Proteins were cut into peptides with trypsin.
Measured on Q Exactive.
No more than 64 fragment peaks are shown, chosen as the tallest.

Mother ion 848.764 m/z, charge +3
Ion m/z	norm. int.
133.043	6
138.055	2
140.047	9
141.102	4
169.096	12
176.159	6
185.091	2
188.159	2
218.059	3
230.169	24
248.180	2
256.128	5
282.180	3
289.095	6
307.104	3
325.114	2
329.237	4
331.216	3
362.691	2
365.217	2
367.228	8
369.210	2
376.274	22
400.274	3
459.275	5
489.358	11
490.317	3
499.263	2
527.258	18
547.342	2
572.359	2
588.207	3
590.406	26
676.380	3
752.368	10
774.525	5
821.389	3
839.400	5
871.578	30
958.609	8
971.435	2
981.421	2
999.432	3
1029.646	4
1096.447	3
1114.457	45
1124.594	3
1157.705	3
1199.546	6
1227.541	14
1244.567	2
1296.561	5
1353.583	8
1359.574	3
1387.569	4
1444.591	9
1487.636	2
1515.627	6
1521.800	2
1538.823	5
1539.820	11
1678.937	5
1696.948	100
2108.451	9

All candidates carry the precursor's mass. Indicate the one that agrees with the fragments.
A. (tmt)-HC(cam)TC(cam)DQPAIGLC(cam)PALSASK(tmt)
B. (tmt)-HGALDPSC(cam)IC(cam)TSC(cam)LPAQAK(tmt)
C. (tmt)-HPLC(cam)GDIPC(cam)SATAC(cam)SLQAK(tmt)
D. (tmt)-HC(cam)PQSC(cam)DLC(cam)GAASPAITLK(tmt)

(tmt)-HC(cam)PQSC(cam)DLC(cam)GAASPAITLK(tmt), option D. Matched b and y ions per candidate: 3 for A, 2 for B, 2 for C and 18 for D.

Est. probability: 0.99
What each peak is: 133.043 imm(C(cam)), 141.102 internal PA-CO, 169.096 internal PA, 185.091 internal SP, 218.059 internal C(cam)G, 230.169 whole tag, 256.128 internal ASP, 282.180 internal PAI, 289.095 internal C(cam)GA, 367.228 b1, 369.210 internal SPAI, 376.274 y1, 489.358 y2, 499.263 a2, 527.258 b2, 588.207 internal PQSC(cam)D, 590.406 y3, 752.368 b4, 774.525 y5, 821.389 b5-H2O, 839.400 b5, 871.578 y6, 958.609 y7, 971.435 a6, 981.421 b6-H2O, 999.432 b6, 1029.646 y8, 1096.447 b7-H2O, 1114.457 b7, 1157.705 y10, 1199.546 a8, 1227.541 b8, 1359.574 a9, 1387.569 b9, 1444.591 b10, 1487.636 a11, 1515.627 b11